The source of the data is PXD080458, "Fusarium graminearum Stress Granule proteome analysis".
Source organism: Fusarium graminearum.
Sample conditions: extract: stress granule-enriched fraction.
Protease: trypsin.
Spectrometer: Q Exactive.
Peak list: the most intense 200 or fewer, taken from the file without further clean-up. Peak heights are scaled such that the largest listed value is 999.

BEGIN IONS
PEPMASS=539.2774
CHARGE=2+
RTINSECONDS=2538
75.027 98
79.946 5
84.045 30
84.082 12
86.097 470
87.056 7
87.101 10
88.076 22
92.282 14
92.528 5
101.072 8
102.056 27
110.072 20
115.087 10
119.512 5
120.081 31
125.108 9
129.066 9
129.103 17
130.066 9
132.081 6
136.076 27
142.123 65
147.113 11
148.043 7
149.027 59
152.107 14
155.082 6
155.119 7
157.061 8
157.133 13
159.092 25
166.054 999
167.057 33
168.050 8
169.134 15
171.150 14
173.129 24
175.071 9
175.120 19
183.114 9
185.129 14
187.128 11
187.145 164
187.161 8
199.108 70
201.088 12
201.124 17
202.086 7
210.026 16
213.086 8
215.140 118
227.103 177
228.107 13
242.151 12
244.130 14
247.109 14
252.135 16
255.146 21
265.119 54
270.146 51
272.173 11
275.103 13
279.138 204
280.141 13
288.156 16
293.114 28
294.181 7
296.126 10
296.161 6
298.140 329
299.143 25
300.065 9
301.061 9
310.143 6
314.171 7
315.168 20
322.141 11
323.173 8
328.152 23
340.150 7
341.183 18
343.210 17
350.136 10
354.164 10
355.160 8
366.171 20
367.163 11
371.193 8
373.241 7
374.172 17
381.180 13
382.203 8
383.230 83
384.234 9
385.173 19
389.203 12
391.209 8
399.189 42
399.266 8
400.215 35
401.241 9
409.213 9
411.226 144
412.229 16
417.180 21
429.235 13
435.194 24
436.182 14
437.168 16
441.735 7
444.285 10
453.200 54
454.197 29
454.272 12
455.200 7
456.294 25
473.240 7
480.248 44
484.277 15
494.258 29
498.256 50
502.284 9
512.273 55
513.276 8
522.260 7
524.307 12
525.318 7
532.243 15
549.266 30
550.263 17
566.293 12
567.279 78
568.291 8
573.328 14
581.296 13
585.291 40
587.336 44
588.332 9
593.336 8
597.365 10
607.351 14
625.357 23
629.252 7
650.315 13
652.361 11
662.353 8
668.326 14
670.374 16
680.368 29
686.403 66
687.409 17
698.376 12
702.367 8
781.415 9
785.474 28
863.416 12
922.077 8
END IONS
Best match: ITPEALSSIM[+15.9949], probability 0.98
Mods: oxidation on M10
Elemental formula: C46H80N10O17S
Backbone bonds with an ion: 6 of 9
Observed mass: 1076.540 Da
Residues the ladder does not order: I1-T2, P3-A5
Matched peaks: 166.05 [y1], 279.14 [y2], 366.17 [y3], 453.20 [y4], 863.42 [y8], 215.14 [b2], 512.27 [b5], 625.36 [b6], 148.04 [y1-H2O], 389.20 [y4-CH4SO], 435.19 [y4-H2O], 573.33 [y6-CH4SO], 702.37 [y7-CH4SO], 294.18 [b3-H2O], 494.26 [b5-H2O], 607.35 [b6-H2O], 781.42 [b8-H2O], 187.15 [a2], 484.28 [a5], 597.37 [a6], 157.06 [int. SS-H2O], 157.13 [int. AL-CO], 173.13 [int. LS-CO], 175.07 [int. SS], 183.11 [int. LS-H2O], 185.13 [int. AL], 199.11 [int. TP], 201.09 [int. EA], 201.12 [int. LS], 227.10 [int. PE], 270.15 [int. LSS-H2O], 288.16 [int. LSS], 296.16 [int. EAL-H2O], 298.14 [int. PEA], 310.14 [int. TPE-H2O], 314.17 [int. EAL], 328.15 [int. TPE], 399.19 [int. TPEA], 401.24 [int. LSSI], 411.23 [int. PEAL], 498.26 [int. PEALS], 585.29 [int. PEALSS], 84.05 [E-H2O immonium], 86.10 [L/I immonium], 102.06 [E immonium], 87.10 [L/I immonium M+1], 167.06 [y1 M+1], 228.11 [int. PE M+1], 280.14 [y2 M+1], 299.14 [int. PEA M+1], 412.23 [int. PEAL M+1], 513.28 [b5 M+1]